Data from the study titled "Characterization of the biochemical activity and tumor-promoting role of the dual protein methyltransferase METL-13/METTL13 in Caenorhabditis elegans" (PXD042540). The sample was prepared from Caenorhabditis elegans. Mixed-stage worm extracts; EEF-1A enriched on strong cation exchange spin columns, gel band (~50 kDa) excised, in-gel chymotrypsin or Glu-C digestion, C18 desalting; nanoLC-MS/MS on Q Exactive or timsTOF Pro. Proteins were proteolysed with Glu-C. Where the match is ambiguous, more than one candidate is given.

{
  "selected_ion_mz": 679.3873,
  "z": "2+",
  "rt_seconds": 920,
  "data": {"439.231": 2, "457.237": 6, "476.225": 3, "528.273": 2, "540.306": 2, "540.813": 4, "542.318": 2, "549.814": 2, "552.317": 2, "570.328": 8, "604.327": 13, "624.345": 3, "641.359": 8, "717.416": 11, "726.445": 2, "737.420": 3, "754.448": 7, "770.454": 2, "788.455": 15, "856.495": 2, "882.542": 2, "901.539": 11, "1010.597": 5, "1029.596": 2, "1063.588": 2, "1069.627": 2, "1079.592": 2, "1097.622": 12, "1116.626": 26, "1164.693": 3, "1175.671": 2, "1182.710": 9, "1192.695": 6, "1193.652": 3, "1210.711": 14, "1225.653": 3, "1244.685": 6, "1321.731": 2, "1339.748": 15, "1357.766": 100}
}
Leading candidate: LQSQLALKQSLE (0.99)
Molecular formula: C59H104N16O20; Precursor mass error: -0.9 ppm; Explained intensity: 83%; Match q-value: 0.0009; Protein: Keratin, type I cytoskeletal 10 (KRT10, P13645); Position in protein: 379-390; Species: Homo sapiens
Marked peaks: 1357.766 = p, 1116.626 = y10, 788.455 = y7, 1210.711 = b11, 604.327 = y5, 1097.622 = b10, 717.416 = y6, 901.539 = y8, 570.328 = b5, 641.359 = b6, 754.448 = b7, 457.237 = b4, 1244.685 = y11, 1192.695 = b11-H2O, 1010.597 = b9, 540.813 = b10-NH3^2, 737.420 = b7-NH3, 624.345 = b6-NH3, 1029.596 = y9, 540.306 = b10-H2O^2, 770.454 = y7-H2O, 882.542 = b8, 439.231 = b4-H2O, 552.317 = b5-H2O, 549.814 = y10-H2O^2